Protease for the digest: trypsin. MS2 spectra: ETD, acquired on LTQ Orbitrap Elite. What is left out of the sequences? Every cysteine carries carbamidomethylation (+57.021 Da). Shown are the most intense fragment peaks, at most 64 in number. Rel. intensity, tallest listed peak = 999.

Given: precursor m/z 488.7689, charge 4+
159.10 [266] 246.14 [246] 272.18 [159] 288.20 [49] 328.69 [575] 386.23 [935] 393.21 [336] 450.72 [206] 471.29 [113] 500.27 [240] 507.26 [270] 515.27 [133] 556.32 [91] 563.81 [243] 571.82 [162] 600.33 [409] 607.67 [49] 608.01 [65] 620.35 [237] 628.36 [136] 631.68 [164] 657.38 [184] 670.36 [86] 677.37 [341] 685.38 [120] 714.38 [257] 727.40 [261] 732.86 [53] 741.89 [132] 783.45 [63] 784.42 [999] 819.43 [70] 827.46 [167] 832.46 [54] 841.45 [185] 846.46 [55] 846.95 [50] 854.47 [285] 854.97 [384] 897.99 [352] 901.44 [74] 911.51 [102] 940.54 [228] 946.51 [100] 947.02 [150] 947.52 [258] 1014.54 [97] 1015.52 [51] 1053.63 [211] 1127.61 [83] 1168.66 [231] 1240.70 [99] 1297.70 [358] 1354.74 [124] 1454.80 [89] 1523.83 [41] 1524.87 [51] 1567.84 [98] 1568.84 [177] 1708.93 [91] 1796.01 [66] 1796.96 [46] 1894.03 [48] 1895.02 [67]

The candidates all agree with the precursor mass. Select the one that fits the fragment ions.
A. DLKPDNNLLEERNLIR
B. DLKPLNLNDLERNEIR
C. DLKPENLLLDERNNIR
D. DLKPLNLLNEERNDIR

DLKPENLLLDERNNIR, candidate C.

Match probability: 0.99
Annotated peaks: z1 = 159.10; c2 = 246.14; z2 = 272.18; y2 = 288.20; z5^2 = 328.69; z3 = 386.23; z6^2 = 393.21; z7^2 = 450.72; c4 = 471.29; z4 = 500.27; z8^2 = 507.26; z9^2 = 563.81; c5 = 600.33; z15^3 = 607.67; z15^3 M+1 = 608.01; z10^2 = 620.35; z5+1 = 657.38; z11^2 = 677.37; c6 = 714.38; c12^2 = 727.40; z12^2 = 741.89; c13^2 = 784.42; c7 = 827.46; c14^2 = 841.45; z14^2 = 854.47; z14^2 M+1 = 854.97; c15^2 = 897.99; c8 = 940.54; z8+1 = 1014.54; c9 = 1053.63; z9+1 = 1127.61; c10 = 1168.66; z10+1 = 1240.70; c11 = 1297.70; z11+1 = 1354.74; c13 = 1567.84; c13 M+1 = 1568.84; z14+1 = 1708.93